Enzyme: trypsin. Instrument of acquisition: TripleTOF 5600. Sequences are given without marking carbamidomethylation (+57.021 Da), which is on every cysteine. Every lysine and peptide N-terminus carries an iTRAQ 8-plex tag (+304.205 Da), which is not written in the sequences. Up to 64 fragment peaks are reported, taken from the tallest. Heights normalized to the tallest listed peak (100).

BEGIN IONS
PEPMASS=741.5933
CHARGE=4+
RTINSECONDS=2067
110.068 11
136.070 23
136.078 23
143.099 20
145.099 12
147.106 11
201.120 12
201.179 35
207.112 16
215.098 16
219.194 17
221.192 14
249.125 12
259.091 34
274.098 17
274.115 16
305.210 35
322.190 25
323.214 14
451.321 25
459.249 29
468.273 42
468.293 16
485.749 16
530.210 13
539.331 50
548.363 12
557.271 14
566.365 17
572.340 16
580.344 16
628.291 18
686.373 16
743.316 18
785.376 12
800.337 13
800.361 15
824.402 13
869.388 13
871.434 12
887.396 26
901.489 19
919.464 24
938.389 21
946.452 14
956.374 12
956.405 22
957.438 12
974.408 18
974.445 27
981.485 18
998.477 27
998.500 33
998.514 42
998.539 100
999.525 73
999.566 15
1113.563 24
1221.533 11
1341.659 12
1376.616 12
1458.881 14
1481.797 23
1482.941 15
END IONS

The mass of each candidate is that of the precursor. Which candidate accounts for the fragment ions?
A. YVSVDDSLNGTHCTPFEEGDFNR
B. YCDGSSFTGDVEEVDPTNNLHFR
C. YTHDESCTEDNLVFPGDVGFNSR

Candidate B: YCDGSSFTGDVEEVDPTNNLHFR.

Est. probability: 99%
Labelled peaks: [(322.190, "y2"), (459.249, "y3"), (572.340, "y4"), (686.373, "y5"), (998.514, "y8"), (1113.563, "y9"), (557.271, "y9++"), (1341.659, "y11"), (785.376, "y13++"), (468.273, "b1"), (800.361, "b4"), (887.396, "b5"), (974.408, "b6"), (981.485, "y8-NH3"), (869.388, "b5-H2O"), (956.405, "b6-H2O"), (110.068, "immonium H"), (136.078, "immonium Y")]